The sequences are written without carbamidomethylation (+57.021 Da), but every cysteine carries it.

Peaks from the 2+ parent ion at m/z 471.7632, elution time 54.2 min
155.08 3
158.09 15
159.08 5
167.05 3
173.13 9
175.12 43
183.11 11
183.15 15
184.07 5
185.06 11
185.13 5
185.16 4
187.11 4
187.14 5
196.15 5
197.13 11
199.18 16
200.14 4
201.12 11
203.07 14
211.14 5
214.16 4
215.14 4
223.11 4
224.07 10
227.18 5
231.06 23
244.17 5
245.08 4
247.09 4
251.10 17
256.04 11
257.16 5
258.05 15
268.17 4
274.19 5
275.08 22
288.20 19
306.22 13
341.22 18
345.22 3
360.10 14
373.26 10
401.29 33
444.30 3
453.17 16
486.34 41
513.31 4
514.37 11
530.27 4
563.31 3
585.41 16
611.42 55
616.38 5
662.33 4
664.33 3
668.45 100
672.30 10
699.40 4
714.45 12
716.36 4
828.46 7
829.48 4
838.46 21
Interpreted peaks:
y1 +R: 175.12
y2 +I: 288.20
y3 +L: 401.29
y4 +I: 514.37
y5 +P: 611.42
y5^2: 306.22
y6 +G: 668.45
b2 +NC: 275.08
y1-NH3: 158.09
b2-NH3: 258.05
a2: 247.09
internal GP: 155.08
internal PI-CO: 183.15
internal IL-CO: 199.18
internal PI: 211.14
internal IL: 227.18
internal GPI: 268.17
Ranking:
* NCGPILIR (prob. 0.99)
Modified residues: only the fixed ones; Chemical formula: C40H71N13O11S; Monoisotopic mass: 941.5117 Da; Backbone bonds with an ion: 6 of 7; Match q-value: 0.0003; Residues the ladder does not order: N1-C2

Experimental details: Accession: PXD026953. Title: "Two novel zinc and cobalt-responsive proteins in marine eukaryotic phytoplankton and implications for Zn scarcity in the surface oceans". Sample details: organism: Thalassiosira pseudonana; strain: CCMP1335; material: whole cells; treatment: cobalt added (no zinc); time: log phase; medium: EDTA-buffered trace metal seawater medium. The sample was digested using trypsin. Measured on Q Exactive.